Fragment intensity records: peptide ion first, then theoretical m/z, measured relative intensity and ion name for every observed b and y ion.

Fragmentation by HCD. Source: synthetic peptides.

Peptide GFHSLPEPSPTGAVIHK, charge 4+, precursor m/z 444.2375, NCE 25
147.11 / 4 = y1, 248.67 / 3 = y4++, 271.64 / 1 = b5++, 274.83 / 4 = y8+++
284.17 / 9 = y2, 312.70 / 3 = y6++, 320.17 / 33 = b6++, 336.19 / 45 = y10+++
342.16 / 6 = b3, 363.22 / 2 = y7++, 384.69 / 19 = b7++, 397.26 / 10 = y3
411.56 / 11 = y12+++, 411.75 / 78 = y8++, 429.19 / 10 = b4, 433.21 / 3 = b8++
455.26 / 20 = y9++, 476.73 / 2 = b9++, 496.32 / 8 = y4, 503.79 / 100 = y10++
525.26 / 8 = b10++, 542.27 / 25 = b5, 543.28 / 9 = b16+++, 567.36 / 3 = y5
568.31 / 1 = y11++, 616.84 / 3 = y12++, 624.38 / 16 = y6, 639.32 / 3 = b6
725.43 / 9 = y7, 768.37 / 16 = b7, 822.48 / 33 = y8, 909.52 / 6 = y9
1006.57 / 2 = y10

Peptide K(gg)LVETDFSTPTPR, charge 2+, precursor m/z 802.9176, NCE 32
175.12 / 4 = y1, 272.17 / 6 = y2, 356.23 / 20 = b2, 455.30 / 37 = b3
470.27 / 20 = y4, 571.32 / 7 = y5, 584.34 / 6 = b4, 658.35 / 14 = y6
800.41 / 2 = b6, 805.42 / 35 = y7, 920.45 / 19 = y8, 1021.49 / 43 = y9
1150.54 / 72 = y10, 1232.62 / 3 = b10, 1249.61 / 100 = y11, 1362.69 / 23 = y12

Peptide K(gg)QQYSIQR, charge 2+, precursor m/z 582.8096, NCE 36
175.12 / 19 = y1, 303.18 / 13 = y2, 371.20 / 10 = b2, 416.26 / 9 = y3
499.26 / 8 = b3, 503.29 / 29 = y4, 666.36 / 46 = y5, 794.42 / 100 = y6
862.44 / 5 = b6, 922.47 / 49 = y7

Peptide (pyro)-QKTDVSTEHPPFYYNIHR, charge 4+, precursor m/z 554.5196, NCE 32
156.59 / 6 = y2++, 175.12 / 35 = y1, 213.13 / 6 = y3++, 240.13 / 50 = b2
270.16 / 8 = y4++, 312.18 / 67 = y2, 341.18 / 14 = b3, 351.69 / 15 = y5++
370.52 / 4 = y8+++, 402.87 / 21 = y9+++, 425.26 / 47 = y3, 433.22 / 6 = y6++
448.56 / 3 = y10+++, 456.21 / 31 = b4, 505.23 / 33 = b9++, 506.75 / 5 = y7++
525.26 / 3 = y12+++, 539.30 / 100 = y4, 553.76 / 13 = b10++, 555.28 / 57 = b5
587.29 / 4 = y14+++, 602.29 / 4 = b11++, 603.81 / 88 = y9++, 642.31 / 6 = b6
672.34 / 8 = y10++, 675.82 / 45 = b12++, 702.37 / 42 = y5, 743.36 / 21 = b7
757.35 / 18 = b13++, 787.38 / 7 = y12++, 830.90 / 31 = y13++, 865.43 / 22 = y6
872.40 / 9 = b8, 880.43 / 12 = y14++, 895.90 / 6 = b15++, 937.94 / 5 = y15++
1009.46 / 26 = b9, 1012.50 / 9 = y7, 1109.55 / 14 = y8, 1206.61 / 16 = y9
1350.63 / 3 = b12

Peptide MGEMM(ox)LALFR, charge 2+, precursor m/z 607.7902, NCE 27
175.12 / 30 = y1, 189.07 / 42 = b2, 318.11 / 90 = b3, 322.19 / 50 = y2
383.72 / 8 = y6++, 435.27 / 69 = y3, 449.15 / 15 = b4, 449.24 / 38 = y7++
506.31 / 100 = y4, 513.76 / 6 = y8++, 542.27 / 13 = y9++, 596.19 / 17 = b5
619.39 / 88 = y5, 709.27 / 11 = b6, 766.43 / 90 = y6, 780.31 / 10 = b7
893.39 / 6 = b8, 897.47 / 65 = y7, 1026.51 / 21 = y8, 1040.46 / 2 = b9
1083.53 / 78 = y9

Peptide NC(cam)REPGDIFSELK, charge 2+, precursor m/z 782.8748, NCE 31
147.11 / 57 = y1, 260.20 / 90 = y2, 275.08 / 7 = b2, 389.24 / 12 = y3
415.17 / 11 = b7++, 431.18 / 12 = b3, 471.71 / 24 = b8++, 476.27 / 40 = y4
545.24 / 19 = b9++, 560.22 / 30 = b4, 588.76 / 10 = b10++, 623.34 / 18 = y5
653.28 / 22 = b11++, 709.82 / 5 = b12++, 736.42 / 41 = y6, 829.33 / 96 = b7
942.41 / 47 = b8, 1005.53 / 27 = y9, 1089.48 / 37 = b9, 1176.51 / 21 = b10
1305.55 / 100 = b11, 1418.64 / 29 = b12

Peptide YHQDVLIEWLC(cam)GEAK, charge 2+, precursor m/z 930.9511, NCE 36
147.11 / 12 = y1, 218.15 / 15 = y2, 301.13 / 100 = b2, 347.19 / 2 = y3
404.21 / 16 = y4, 429.19 / 18 = b3, 544.22 / 20 = b4, 564.24 / 33 = y5
643.28 / 15 = b5, 677.33 / 21 = y6, 756.37 / 12 = b6, 849.42 / 2 = y14++
863.41 / 18 = y7, 869.45 / 6 = b7, 992.45 / 17 = y8, 998.49 / 6 = b8
1105.53 / 11 = y9, 1184.57 / 1 = b9, 1218.62 / 10 = y10, 1432.71 / 4 = y12

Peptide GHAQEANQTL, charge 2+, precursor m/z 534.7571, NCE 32
132.10 / 36 = y1, 195.09 / 76 = b2, 233.15 / 100 = y2, 266.12 / 47 = b3
297.64 / 9 = b6++, 354.66 / 33 = b7++, 394.18 / 38 = b4, 418.69 / 22 = b8++
469.21 / 15 = b9++, 523.23 / 69 = b5, 594.26 / 78 = b6, 708.31 / 60 = b7
836.36 / 73 = b8

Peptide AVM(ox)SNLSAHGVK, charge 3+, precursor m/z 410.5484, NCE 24
147.11 / 21 = y1, 171.11 / 41 = b2, 303.20 / 12 = y3, 440.26 / 15 = y4
456.75 / 26 = y9++, 511.30 / 17 = y5, 530.27 / 100 = y10++, 598.33 / 40 = y6
711.41 / 13 = y7, 825.46 / 20 = y8, 912.49 / 9 = y9

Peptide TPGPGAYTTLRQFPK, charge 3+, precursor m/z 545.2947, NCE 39
147.11 / 39 = y1, 199.11 / 32 = b2, 244.17 / 100 = y2, 256.13 / 10 = b3
391.23 / 9 = y3, 445.27 / 2 = y7++, 495.79 / 8 = y8++, 519.29 / 8 = y4
558.30 / 6 = b11++, 577.32 / 22 = y9++, 612.84 / 13 = y10++, 622.33 / 3 = b12++
641.35 / 58 = y11++, 644.30 / 2 = b7, 675.39 / 12 = y5, 689.88 / 43 = y12++
695.86 / 1 = b13++, 718.39 / 50 = y13++, 766.91 / 3 = y14++, 788.48 / 14 = y6
889.53 / 26 = y7, 990.57 / 50 = y8, 1153.64 / 34 = y9, 1224.67 / 7 = y10
1281.69 / 20 = y11, 1435.77 / 2 = y13

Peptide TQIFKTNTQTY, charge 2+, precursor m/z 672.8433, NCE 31
182.08 / 16 = y1, 230.11 / 100 = b2, 283.13 / 30 = y2, 343.20 / 18 = b3
411.19 / 1 = y3, 467.75 / 2 = b8++, 531.78 / 1 = b9++, 582.31 / 2 = b10++
618.36 / 1 = b5, 719.41 / 3 = b6, 727.33 / 2 = y6, 833.45 / 9 = b7
855.42 / 7 = y7, 934.50 / 8 = b8, 1002.49 / 16 = y8, 1062.56 / 5 = b9
1115.57 / 18 = y9

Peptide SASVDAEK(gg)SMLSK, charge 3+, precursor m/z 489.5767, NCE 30
147.11 / 43 = y1, 159.08 / 100 = b2, 234.14 / 55 = y2, 246.11 / 17 = b3
347.23 / 30 = y3, 404.22 / 11 = y6++, 468.74 / 11 = y7++, 504.26 / 32 = y8++
561.78 / 49 = y9++, 565.30 / 73 = y5, 611.31 / 14 = y10++, 654.83 / 52 = y11++
690.35 / 12 = y12++, 807.44 / 43 = y6, 936.48 / 31 = y7, 1007.52 / 29 = y8
1122.55 / 71 = y9